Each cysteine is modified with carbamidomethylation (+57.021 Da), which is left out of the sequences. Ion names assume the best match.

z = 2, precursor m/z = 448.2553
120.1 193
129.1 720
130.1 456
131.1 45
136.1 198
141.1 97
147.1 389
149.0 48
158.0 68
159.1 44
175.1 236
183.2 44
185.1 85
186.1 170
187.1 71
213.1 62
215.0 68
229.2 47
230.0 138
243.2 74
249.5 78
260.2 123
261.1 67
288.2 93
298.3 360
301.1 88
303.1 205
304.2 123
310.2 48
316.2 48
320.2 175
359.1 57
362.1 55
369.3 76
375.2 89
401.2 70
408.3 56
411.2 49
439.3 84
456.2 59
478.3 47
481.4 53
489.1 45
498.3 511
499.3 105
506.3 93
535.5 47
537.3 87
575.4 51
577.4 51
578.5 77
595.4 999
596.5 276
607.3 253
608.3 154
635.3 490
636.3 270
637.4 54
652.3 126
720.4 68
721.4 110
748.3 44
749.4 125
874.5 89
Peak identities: 595.4 -> y5; 129.1 -> b2; 498.3 -> y4; 298.3 -> y5(2+); 596.5 -> y5 iso1; 175.1 -> y1; 186.1 -> b3; 608.3 -> b7; 721.4 -> b8; 499.3 -> y4 iso1; 288.2 -> y2; 301.1 -> b4; 439.3 -> parent-H2O(2+); 401.2 -> y3; 481.4 -> y4-NH3; 577.4 -> y5-H2O
Leading candidate: AGGDPPLLR
Reliability: very strong
Modified residues: none
Theoretical neutral mass: 894.4923 Da
Error: +4.2 ppm
Bond coverage: 7 of 8
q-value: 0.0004
From protein: Alanine aminotransferase 1 (PPP1R16A, A0A287BMB4)
Residues: 498-506
Taxon: Sus scrofa
Neutral mass: 894.496 Da
Residues whose order the peaks leave open: A1-G2

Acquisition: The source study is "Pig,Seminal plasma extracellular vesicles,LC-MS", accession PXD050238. Taxonomy: Sus scrofa domesticus. Conditions of this sample: strain: Yorkshire; material: seminal plasma extracellular vesicles; extract: ultracentrifugation-isolated vesicles, urea lysis, FASP trypsin digest. The digestion used trypsin. Recorded with HCD fragmentation (instrument: Orbitrap Fusion). Fragments were measured at unit resolution, so match them within 0.5 m/z.